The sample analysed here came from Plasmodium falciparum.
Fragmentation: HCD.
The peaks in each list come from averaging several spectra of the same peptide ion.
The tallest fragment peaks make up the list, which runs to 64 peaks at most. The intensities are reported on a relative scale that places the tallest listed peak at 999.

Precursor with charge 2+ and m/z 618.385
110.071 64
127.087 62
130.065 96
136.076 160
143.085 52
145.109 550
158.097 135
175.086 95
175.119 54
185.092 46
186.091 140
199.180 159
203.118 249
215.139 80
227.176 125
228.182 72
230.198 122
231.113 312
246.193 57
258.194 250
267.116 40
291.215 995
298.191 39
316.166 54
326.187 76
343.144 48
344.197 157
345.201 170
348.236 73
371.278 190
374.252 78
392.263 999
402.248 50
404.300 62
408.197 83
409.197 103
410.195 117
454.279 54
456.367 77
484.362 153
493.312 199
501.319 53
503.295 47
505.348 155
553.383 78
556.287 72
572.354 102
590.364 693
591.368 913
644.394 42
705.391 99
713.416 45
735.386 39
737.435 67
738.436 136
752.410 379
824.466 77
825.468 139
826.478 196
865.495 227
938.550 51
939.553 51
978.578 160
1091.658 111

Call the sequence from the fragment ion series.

The precursor sits at m/z 618.385 with charge 2+, so the neutral mass is 1234.755 Da.

Take water plus a proton (19.018) as the start and read the y series from the C-terminus:
y1 291.215: +272.197 = K(+144.10)
y2 392.263: +101.048 = T
y3 505.348: +113.085 = L/I
y? 752.410: +247.062 = an unassigned stretch
y? 865.495: +113.085 = L/I
y? 978.578: +113.083 = L/I
How far from the last y ion to MH+? 257.18 = L/I with the terminal +144.10

b-ion ladder, read starting at the N-terminus, from a single proton (1.007):
b1 258.194: +257.187 = L/I with the terminal +144.10
b2 371.278: +113.084 = L/I
b3 484.362: +113.084 = L/I
b? 644.394: +160.032 = a gap, perhaps C + G

Given the precursor mass, the b ion at 644.394 and the y ion at 505.348 break bonds that are 87.03 apart: S

Partial sequence: [iTRAQ4plex]-LLL<160.032>SLTK[iTRAQ4plex]. Any L could be I.

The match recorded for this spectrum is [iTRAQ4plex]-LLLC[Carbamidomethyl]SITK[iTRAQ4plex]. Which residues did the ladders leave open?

C[Carbamidomethyl] weighs 160.031, for the gap of 160.032.
Calculated mass 1234.756 Da; observed 1234.755 Da.

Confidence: near certain
Labelled peaks: y(1) at 291.215, y(2) at 392.263, y(3) at 505.348, y(5) at 752.410, y(6) at 865.495, y(7) at 978.578, b(1) at 258.194, b(2) at 371.278, b(3) at 484.362, b(4) at 644.394, y(2)-H2O at 374.252, y(5)-NH3 at 735.386, b(5)-H2O at 713.416, a(1) at 230.198, a(3) at 456.367, intact tag at 145.109